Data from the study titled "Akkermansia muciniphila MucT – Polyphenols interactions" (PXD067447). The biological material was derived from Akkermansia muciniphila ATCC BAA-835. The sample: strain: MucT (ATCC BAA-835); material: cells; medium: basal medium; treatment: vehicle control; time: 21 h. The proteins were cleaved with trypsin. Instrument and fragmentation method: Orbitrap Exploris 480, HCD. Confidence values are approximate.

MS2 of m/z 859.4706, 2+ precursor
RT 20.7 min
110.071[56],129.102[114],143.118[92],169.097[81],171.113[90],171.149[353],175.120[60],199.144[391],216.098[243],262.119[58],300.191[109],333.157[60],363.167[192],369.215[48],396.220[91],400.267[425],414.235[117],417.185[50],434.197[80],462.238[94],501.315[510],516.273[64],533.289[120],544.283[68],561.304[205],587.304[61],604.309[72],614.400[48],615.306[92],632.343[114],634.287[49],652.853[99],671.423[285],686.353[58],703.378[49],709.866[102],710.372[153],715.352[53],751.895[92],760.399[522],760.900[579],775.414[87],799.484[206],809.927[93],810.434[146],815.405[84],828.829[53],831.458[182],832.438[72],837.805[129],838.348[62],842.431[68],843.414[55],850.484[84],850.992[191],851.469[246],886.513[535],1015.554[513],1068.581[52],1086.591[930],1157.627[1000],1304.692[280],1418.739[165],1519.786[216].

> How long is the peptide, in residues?
16 amino acid residues.

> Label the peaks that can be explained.
1157.627 (y11), 1086.591 (y10), 760.900 (y14^2+ isotope), 886.513 (y8), 760.399 (y14^2+), 1015.554 (y9), 501.315 (y4), 400.267 (y3), 199.144 (b2), 171.149 (a2), 671.423 (y6), 1304.692 (y12), 216.098 (int(TN)), 1519.786 (y14), 799.484 (y7), 561.304 (b5), 363.167 (int(TNF)), 1418.739 (y13), 810.434 (y15^2+ isotope), 414.235 (b4), 632.343 (b6), 129.102 (y1-18), 300.191 (b3), 652.853 (y12^2+), 462.238 (int(VTNF)), 809.927 (y15^2+), 143.118 (int(GI-28)), 396.220 (b4-18), 171.113 (int(GI)), 333.157 (int(NFA)), 262.119 (int(NF)), 686.353 (b7-17), 1068.581 (y10-18), 703.378 (b7), 369.215 (int(GITP)), 614.400 (y5)

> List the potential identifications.
VVTNFAAESQGITPRK
Estimated probability: 0.99

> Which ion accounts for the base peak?
The peak at m/z 1157.627 is y11: the last 11 residues (AAESQGITPRK), charge 1+.

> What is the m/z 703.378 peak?
m/z 703.378 = b7; the first 7 residues (VVTNFAA), charge 1+.

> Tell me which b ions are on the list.
b2, b3, b4, b5, b6 and b7.